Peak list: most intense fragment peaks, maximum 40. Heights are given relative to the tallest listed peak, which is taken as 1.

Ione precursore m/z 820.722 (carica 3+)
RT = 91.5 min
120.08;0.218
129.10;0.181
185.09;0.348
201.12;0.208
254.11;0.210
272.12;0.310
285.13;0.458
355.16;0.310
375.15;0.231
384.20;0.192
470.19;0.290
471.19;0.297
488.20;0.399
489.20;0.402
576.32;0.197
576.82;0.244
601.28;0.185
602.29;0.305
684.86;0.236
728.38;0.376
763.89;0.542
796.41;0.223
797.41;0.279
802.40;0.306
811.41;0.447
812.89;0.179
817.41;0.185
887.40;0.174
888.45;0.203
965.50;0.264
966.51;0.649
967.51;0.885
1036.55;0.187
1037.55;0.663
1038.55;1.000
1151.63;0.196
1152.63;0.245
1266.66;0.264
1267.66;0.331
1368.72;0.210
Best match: FHVNFAVGQDDGADVAFHFNPR 60%; alternatively something else 40%
Annotation: 817.41 y6; 888.45 y7; 285.13 b2; 384.20 b3; 797.41 b7-H2O; 887.40 b17-NH3²⁺; 120.08 imm. F

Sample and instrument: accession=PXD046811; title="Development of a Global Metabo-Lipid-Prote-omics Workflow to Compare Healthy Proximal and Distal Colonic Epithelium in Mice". Sample from Mus musculus. Conditions of this sample: genotype: wild type; health: healthy. The protease used was trypsin. The mass spectrometer used was Q Exactive HF-X, with HCD as the fragmentation method.